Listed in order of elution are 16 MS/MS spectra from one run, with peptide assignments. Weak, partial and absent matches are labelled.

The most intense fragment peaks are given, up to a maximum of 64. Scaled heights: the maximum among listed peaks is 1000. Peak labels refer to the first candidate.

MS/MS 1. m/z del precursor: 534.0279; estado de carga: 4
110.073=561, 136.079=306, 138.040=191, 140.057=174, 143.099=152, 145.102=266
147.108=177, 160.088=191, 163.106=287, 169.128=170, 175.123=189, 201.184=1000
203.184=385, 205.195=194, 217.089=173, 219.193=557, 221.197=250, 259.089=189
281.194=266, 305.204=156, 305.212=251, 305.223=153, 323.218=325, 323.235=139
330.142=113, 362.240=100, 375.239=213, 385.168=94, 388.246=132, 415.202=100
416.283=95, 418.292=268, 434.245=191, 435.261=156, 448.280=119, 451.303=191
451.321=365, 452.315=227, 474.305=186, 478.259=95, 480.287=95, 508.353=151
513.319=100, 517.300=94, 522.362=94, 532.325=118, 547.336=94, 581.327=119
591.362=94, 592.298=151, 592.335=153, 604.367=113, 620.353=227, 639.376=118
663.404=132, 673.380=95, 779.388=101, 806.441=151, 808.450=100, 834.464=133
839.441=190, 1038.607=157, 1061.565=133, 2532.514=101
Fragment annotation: -
Possible peptides: unknown
Measured neutral mass: 2132.082 Da

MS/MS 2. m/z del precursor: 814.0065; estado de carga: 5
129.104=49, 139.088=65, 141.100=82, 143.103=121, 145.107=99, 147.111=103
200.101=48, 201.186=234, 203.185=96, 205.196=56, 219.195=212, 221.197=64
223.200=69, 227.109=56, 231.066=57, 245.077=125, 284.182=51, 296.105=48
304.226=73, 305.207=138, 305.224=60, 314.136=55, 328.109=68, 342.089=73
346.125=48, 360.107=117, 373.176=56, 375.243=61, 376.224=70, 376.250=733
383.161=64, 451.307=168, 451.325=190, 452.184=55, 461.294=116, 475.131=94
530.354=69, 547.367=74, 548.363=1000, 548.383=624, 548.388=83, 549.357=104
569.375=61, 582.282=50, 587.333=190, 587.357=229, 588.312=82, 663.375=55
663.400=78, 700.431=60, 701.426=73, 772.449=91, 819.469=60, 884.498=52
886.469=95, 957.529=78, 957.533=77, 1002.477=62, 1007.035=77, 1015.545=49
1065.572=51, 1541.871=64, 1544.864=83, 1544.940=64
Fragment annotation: y1 at 451.325, y2 at 548.363, y3 at 663.400, y12++ at 884.498, b1 at 376.250, b3-H2O at 587.357, b4-H2O at 700.431, b4-NH3 at 701.426, b5-NH3 at 772.449, TDP internal at 314.136
Possible peptides:
#1 (itraq8)-ATQLAESLGEMGDQVFSDDILMEIFTRTDPK(itraq8), 0.60
#2 (itraq8)-APNLANAGPK(itraq8)PESSSVAQDDEDVDETGVDPK(itraq8) via the M+1 peak, 0.15
The evidence is split between these peptides.
Measured neutral mass: 4064.996 Da

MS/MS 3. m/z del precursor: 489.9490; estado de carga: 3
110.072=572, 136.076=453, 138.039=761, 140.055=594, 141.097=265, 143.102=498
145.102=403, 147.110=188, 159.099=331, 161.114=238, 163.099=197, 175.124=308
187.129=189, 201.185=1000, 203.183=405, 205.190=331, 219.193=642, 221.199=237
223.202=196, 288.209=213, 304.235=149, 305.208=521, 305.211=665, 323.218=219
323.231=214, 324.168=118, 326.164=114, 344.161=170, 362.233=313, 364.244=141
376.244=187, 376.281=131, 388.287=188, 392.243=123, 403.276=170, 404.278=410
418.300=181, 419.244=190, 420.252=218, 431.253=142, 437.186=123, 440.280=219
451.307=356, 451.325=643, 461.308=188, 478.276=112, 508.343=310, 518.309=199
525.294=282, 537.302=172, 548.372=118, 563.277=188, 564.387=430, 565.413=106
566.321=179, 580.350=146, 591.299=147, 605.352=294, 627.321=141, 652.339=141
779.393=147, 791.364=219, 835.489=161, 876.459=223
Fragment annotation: y1 at 451.325, y2 at 508.343, y4++ at 376.244, b1 at 362.233, tag ion at 305.211
Possible peptides:
#1 (itraq8)-GPSNGSRGK(itraq8), 0.55
Measured neutral mass: 1466.825 Da

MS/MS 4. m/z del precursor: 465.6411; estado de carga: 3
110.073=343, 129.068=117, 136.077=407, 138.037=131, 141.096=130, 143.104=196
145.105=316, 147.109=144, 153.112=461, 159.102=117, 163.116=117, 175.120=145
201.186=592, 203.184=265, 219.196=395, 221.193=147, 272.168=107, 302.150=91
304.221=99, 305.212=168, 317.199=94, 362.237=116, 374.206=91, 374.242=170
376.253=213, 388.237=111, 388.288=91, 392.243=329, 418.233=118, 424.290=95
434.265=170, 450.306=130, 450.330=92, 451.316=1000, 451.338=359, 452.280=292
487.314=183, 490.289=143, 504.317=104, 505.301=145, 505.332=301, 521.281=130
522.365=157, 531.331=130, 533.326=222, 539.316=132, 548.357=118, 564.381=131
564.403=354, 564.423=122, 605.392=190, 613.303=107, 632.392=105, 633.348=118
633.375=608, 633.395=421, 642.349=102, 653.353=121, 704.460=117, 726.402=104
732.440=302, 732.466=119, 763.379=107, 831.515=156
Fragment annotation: y1 at 451.316, y2 at 564.403, b1 at 392.243, b2 at 505.332, b3 at 633.395, b4 at 732.466, b5 at 831.515, b2-H2O at 487.314, a3 at 605.392, a4 at 704.460, tag ion at 305.212
Possible peptides:
#1 (itraq8)-SLQVVIK(itraq8), 0.90
Mods: an iTRAQ 8-plex tag on the N-terminus and an iTRAQ 8-plex tag on K7
Calculated monoisotopic mass: 1393.9118 Da
Backbone bonds with an ion: 6 of 6
Measured neutral mass: 1393.901 Da

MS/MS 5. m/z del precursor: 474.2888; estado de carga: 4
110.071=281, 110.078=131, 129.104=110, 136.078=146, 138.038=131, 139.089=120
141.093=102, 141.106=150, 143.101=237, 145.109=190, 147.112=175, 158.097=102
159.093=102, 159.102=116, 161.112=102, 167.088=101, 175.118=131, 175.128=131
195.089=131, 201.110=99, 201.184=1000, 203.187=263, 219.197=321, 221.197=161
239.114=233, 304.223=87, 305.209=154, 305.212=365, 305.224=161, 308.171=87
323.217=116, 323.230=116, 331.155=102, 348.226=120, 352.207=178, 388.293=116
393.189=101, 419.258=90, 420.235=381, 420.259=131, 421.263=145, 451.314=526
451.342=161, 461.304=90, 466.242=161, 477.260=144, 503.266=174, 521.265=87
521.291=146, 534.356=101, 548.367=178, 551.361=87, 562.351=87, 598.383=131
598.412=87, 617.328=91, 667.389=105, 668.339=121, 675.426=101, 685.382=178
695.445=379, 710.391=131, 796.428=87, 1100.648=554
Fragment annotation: y1 at 451.314, y2 at 598.383, y3 at 695.445, y3++ at 348.226, b1 at 420.235, b2 at 521.291, b3 at 668.339, b4 at 1100.648, b2-H2O at 503.266, tag ion at 305.212
Possible peptides:
#1 (itraq8)-DTFK(itraq8)VPFK(itraq8), 0.95
Mods: an iTRAQ 8-plex tag on the N-terminus, an iTRAQ 8-plex tag on K4 and an iTRAQ 8-plex tag on K8
Calculated monoisotopic mass: 1893.1492 Da
Backbone bonds with an ion: 7 of 7
Measured neutral mass: 1893.126 Da

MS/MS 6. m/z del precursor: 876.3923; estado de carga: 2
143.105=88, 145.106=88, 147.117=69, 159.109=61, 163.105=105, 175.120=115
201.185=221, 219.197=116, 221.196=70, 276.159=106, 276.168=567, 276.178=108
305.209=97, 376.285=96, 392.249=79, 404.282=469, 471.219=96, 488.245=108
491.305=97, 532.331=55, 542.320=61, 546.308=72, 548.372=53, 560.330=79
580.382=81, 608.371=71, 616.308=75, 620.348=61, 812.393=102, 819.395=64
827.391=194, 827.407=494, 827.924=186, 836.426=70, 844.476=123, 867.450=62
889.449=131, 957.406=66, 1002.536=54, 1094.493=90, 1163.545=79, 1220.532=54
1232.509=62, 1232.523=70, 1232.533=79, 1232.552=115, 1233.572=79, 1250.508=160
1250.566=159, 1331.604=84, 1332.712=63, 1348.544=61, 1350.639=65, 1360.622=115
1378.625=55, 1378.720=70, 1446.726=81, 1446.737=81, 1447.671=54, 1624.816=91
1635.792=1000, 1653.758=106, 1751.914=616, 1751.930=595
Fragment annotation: -
Possible peptides: not identified
Measured neutral mass: 1750.770 Da

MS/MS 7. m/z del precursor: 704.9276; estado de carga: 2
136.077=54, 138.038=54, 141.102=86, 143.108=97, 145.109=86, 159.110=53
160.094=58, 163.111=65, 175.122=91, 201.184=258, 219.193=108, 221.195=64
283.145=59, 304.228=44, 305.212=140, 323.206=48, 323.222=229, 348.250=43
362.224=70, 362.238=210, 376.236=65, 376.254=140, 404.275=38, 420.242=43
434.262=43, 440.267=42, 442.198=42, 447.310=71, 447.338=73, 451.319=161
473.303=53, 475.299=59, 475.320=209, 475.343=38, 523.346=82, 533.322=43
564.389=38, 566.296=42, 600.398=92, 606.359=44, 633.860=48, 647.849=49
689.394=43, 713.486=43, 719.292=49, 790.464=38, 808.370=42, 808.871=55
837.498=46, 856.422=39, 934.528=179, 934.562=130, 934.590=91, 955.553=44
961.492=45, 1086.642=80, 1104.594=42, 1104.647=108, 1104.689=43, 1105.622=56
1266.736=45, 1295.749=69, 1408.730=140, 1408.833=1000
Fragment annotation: y1 at 451.319, y5 at 837.498, y6 at 934.562, b1 at 475.320, tag ion at 305.212
Possible peptides:
#1 (ac)-K(itraq8)PVSEAK(itraq8), 0.45
Measured neutral mass: 1407.841 Da

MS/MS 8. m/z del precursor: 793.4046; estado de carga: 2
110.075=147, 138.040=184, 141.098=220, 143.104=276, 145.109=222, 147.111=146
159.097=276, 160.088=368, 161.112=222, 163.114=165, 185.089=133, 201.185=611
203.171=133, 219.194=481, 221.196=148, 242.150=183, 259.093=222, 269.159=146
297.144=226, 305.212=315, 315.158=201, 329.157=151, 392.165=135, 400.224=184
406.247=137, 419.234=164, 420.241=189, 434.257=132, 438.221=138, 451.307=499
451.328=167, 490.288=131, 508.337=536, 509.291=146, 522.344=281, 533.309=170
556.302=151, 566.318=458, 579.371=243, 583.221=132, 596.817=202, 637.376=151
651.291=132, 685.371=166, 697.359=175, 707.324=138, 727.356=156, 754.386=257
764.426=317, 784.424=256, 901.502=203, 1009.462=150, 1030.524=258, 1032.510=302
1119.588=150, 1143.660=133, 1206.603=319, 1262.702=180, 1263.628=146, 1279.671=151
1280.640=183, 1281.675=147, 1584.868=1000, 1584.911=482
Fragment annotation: -
Possible peptides: unknown
Measured neutral mass: 1584.795 Da

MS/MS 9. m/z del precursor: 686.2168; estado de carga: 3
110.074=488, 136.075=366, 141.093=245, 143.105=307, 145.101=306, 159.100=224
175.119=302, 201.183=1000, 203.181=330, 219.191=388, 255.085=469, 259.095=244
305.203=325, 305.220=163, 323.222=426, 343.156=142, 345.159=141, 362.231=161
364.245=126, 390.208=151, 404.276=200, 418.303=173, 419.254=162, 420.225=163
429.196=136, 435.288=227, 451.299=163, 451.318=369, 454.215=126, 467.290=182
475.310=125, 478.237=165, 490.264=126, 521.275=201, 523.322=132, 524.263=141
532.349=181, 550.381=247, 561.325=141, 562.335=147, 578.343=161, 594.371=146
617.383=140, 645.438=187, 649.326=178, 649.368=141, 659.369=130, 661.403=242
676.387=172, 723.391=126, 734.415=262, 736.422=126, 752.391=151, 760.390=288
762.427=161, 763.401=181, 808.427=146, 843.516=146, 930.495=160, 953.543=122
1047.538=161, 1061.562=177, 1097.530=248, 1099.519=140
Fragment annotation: -
Possible peptides: none found
Measured neutral mass: 2055.629 Da

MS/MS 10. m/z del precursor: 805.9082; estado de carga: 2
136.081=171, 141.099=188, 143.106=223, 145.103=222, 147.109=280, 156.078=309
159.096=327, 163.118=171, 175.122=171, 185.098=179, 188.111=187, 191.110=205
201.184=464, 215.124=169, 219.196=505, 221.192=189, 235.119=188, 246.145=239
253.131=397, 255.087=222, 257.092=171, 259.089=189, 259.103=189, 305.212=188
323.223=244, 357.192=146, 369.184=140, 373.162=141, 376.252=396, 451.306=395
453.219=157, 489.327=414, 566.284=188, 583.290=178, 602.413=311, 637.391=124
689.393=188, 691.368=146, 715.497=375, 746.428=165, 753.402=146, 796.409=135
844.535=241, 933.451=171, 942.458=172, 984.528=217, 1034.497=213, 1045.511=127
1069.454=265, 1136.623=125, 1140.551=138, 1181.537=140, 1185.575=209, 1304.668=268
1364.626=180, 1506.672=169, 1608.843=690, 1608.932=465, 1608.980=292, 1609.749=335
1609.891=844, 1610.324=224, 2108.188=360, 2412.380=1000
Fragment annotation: -
Possible peptides: no peptide assigned
Measured neutral mass: 1609.802 Da

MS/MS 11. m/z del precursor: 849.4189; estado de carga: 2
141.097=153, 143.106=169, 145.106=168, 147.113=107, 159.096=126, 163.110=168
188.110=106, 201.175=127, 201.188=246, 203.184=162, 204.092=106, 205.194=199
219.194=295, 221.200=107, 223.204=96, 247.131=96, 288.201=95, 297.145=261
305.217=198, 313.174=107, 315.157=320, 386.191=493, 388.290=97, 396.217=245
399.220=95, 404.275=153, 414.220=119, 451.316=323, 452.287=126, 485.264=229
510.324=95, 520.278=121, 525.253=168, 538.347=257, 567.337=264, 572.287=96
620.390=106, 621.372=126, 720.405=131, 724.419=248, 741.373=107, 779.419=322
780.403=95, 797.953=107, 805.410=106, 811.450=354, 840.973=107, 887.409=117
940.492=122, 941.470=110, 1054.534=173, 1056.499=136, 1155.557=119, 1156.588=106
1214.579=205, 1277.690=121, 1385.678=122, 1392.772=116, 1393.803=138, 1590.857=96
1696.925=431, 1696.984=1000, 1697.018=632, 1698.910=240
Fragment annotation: -
Possible peptides: unidentified
Measured neutral mass: 1696.823 Da

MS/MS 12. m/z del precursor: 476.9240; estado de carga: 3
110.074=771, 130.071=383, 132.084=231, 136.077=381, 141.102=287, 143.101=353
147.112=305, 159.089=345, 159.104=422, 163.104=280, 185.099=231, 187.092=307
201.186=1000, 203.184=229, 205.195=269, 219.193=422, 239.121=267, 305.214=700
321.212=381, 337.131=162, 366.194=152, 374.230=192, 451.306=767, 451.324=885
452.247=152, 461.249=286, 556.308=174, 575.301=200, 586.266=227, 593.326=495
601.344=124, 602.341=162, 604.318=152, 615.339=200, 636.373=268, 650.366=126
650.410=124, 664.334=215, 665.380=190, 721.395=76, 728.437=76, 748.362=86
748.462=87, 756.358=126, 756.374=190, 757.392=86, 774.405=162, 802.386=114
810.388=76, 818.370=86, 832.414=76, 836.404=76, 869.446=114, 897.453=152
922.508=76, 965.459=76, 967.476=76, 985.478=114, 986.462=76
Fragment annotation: -
Possible peptides: unidentified
Measured neutral mass: 1427.750 Da

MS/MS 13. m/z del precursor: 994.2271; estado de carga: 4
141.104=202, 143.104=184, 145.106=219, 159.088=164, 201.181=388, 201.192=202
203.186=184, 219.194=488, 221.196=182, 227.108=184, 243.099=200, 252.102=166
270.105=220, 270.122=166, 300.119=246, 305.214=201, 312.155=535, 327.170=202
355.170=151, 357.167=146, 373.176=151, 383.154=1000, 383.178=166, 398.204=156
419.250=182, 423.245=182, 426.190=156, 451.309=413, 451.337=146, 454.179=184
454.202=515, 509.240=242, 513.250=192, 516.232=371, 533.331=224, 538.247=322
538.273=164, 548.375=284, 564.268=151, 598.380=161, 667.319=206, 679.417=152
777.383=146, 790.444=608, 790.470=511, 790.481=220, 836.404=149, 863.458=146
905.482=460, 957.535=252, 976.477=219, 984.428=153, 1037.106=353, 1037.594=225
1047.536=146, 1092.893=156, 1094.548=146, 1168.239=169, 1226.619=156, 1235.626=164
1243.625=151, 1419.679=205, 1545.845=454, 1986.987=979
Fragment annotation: y4 at 790.470, y5 at 905.482, y10 at 1419.679, y25+++ at 1092.893, y27+++ at 1168.239, b2 at 243.099, b3 at 300.119, y16-NH3++ at 1226.619, b4-H2O at 383.154, b5-H2O at 454.202, PVD internal at 312.155, PSAAA internal at 398.204, PEPVD internal at 538.247, tag ion at 305.214
Possible peptides:
#1 (ac)-AEGTAPEPVDPSAAAVDMELEK(itraq8)DDNVADPNQK(itraq8), 0.60
Measured neutral mass: 3972.879 Da

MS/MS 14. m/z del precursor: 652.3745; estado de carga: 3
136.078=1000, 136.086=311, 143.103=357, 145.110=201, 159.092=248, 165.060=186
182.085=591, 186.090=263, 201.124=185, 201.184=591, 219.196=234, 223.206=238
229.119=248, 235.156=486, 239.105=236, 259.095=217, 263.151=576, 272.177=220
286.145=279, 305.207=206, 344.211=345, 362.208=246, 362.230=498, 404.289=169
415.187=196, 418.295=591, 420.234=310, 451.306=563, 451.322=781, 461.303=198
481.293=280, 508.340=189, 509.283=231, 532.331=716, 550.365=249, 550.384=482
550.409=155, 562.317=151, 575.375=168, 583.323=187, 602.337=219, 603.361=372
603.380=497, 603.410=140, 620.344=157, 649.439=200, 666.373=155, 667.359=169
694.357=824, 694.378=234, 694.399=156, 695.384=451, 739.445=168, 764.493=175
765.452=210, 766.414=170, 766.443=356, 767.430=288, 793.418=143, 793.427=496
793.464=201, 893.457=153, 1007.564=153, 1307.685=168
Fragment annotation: -
Possible peptides: unidentified
Measured neutral mass: 1954.102 Da

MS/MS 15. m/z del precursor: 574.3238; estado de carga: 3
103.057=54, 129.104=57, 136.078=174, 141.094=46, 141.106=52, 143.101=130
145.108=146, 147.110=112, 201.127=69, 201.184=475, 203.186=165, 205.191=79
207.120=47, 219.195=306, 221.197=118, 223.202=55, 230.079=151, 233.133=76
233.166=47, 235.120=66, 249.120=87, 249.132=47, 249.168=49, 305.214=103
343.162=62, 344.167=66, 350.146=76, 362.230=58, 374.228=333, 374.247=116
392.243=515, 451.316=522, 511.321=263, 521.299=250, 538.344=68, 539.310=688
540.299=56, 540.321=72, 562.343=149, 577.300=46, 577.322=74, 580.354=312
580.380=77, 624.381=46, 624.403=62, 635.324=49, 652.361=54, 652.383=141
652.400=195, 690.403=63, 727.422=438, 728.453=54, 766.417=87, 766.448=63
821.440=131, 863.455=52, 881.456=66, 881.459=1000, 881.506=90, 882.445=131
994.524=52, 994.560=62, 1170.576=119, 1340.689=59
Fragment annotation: y1 at 451.316, y2 at 580.354, y4 at 766.448, y6 at 994.560, b2 at 539.310, y2-H2O at 562.343, y5-H2O at 863.455, b2-H2O at 521.299, a2 at 511.321
Possible peptides:
#1 (itraq8)-FSSTIDVSEK(itraq8), 0.75
Measured neutral mass: 1719.950 Da
Likely also present: (itraq8)-GTNLMPHDVAEAALYLGSDASK(itraq8), 5+, precursor 574.50. Ions: y2 at 538.344, b3 at 577.322, b4 at 690.403, b5 at 821.440, b8 at 1170.576, b10 at 1340.689

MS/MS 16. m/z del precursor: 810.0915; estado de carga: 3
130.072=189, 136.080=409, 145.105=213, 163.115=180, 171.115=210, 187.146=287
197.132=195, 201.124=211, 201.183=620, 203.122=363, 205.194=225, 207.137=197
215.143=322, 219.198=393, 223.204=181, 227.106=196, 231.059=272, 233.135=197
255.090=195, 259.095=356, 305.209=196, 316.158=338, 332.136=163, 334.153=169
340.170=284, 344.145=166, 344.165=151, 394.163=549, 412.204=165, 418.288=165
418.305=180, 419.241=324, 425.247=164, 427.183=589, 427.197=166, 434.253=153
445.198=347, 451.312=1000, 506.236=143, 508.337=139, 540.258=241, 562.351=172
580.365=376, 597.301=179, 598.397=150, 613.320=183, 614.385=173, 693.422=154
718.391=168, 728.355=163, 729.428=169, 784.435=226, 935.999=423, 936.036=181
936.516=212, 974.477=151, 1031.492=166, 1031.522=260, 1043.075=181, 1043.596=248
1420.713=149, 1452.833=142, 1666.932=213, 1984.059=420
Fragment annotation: -
Possible peptides: no reliable match
Measured neutral mass: 2427.253 Da

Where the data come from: Species sampled: Arachis hypogaea. Sample details: run type: fraction series; material: shell; extract: high-pH reversed-phase peptide fraction; itraq channels: mixed treatment conditions. The proteins were cleaved with trypsin. What were the spectra measured on? TripleTOF 5600.